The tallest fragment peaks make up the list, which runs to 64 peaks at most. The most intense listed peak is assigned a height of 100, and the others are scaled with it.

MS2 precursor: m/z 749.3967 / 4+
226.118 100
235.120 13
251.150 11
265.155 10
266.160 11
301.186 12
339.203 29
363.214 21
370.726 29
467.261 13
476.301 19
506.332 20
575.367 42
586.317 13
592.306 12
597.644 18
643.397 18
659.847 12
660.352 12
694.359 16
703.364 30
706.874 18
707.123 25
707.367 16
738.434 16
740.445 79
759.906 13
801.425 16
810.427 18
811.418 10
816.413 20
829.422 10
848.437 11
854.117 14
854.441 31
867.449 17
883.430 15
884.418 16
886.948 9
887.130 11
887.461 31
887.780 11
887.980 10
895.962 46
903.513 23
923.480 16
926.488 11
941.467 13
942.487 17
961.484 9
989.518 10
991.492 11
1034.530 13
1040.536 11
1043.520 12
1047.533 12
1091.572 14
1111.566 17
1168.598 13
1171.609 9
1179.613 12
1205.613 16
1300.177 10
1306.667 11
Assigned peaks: 265.155 y2+; 339.203 internal PQL; 363.214 internal PHK; 370.726 y6++; 467.261 internal PQLQ; 476.301 internal PHKL; 506.332 y4+; 575.367 internal PHKLV; 643.397 y5+; 706.874 y24++++; 707.123 y24++++ iso1; 740.445 y6+; 829.422 y21+++; 903.513 y7+; 1034.530 y8+; 1091.572 y9+; 1179.613 y20++; 1205.613 y10+; 1300.177 y22++; 1306.667 y11+
Ranking:
1. AVPQLQGYLRSQFSLTNGMYPHKLVF (confidence 0.90)
Molecular formula: C139H212N36O36S
Source protein: Large ribosomal subunit protein eL6 (Rpl6, P47911)
Position in protein: 271-296
Protein's organism: Mus musculus
Observed mass: 2993.558 Da

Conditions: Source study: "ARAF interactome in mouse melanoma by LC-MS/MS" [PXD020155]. Sampled organism(s): Mus musculus. Experimental condition: strain: NRAS-mutated mouse melanoma cells; material: cultured melanoma cells; medium: HAM F-12 with 10% fetal bovine serum; extract: anti-ARAF immunoprecipitation, on-bead tryptic digest. The protease here was trypsin. Instrument used: Q Exactive HF-X. Fragmentation used: HCD.